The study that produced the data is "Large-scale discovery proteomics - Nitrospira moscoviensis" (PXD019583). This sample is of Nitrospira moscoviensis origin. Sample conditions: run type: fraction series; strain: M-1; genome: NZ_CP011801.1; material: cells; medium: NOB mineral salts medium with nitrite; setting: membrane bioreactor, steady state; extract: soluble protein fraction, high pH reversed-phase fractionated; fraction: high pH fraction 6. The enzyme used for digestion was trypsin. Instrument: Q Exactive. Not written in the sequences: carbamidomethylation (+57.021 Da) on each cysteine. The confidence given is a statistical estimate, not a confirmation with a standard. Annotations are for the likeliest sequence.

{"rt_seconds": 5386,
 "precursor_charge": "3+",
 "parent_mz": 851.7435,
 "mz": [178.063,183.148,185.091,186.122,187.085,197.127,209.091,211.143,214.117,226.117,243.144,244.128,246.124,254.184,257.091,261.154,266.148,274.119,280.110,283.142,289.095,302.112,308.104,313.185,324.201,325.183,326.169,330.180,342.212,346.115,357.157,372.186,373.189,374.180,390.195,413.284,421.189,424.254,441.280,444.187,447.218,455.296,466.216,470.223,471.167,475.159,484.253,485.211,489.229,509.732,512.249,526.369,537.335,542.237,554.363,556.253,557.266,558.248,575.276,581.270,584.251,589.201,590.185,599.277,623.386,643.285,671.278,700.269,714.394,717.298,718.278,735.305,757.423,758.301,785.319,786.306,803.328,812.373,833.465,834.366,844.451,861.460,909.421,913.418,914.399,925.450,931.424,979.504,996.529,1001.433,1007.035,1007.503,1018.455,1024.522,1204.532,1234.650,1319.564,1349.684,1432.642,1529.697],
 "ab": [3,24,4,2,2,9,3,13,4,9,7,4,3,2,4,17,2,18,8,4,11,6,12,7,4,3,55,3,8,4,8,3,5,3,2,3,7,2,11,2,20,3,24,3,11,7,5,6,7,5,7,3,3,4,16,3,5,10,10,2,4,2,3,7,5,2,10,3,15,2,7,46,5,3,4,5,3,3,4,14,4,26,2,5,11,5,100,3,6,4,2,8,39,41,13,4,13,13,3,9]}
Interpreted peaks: {"261.154": "y2", "390.195": "y3", "447.218": "y4", "575.276": "y5", "735.305": "y6", "834.366": "y7", "931.424": "y8", "466.216": "y8(2+)", "1018.455": "y9", "509.732": "y9(2+)", "1204.532": "y10", "1319.564": "y11", "1432.642": "y12", "1529.697": "y13", "243.144": "b2", "342.212": "b3", "441.280": "b4", "554.363": "b5", "714.394": "b6", "861.460": "b7", "1024.522": "b8", "1234.650": "b10", "1349.684": "b11", "244.128": "y2-NH3", "372.186": "y3-H2O", "557.266": "y5-H2O", "558.248": "y5-NH3", "717.298": "y6-H2O", "718.278": "y6-NH3", "913.418": "y8-H2O", "914.399": "y8-NH3", "1001.433": "y9-NH3", "226.117": "b2-NH3", "324.201": "b3-H2O", "325.183": "b3-NH3", "424.254": "b4-NH3", "537.335": "b5-NH3", "1007.503": "b8-NH3", "413.284": "a4", "526.369": "a5", "833.465": "a7", "996.529": "a8", "183.148": "PL-CO internal", "185.091": "SP internal", "186.122": "NV-CO internal", "197.127": "PV internal", "211.143": "PL internal", "214.117": "NV internal", "246.124": "LC-CO internal", "274.119": "LC internal", "280.110": "CF-CO internal", "289.095": "CQ internal", "302.112": "DW internal", "308.104": "CF internal", "313.185": "NVV internal", "326.169": "PLD internal", "346.115": "CQG internal", "357.157": "PVC internal", "373.189": "VLC internal", "421.189": "LCF internal", "444.187": "SPVC internal", "471.167": "CFY internal", "475.159": "CQGE internal", "489.229": "YPLD internal", "512.249": "PLDW internal", "542.237": "PVCQG internal", "584.251": "LCFY internal", "599.277": "PLDWS internal", "671.278": "PVCQGE internal"}
Rank 1: KNVVLCFYPLDWSPVCQGENK
Confidence: near certain
Mods: only the fixed ones | Molecular formula: C115H173N29O33S2 | Matched intensity: 89% | Bond coverage: 18 of 20 | Species: Nitrospira moscoviensis | Precursor neutral mass: 2552.209 Da | Stretches of unproven order: K1-N2, N20-K21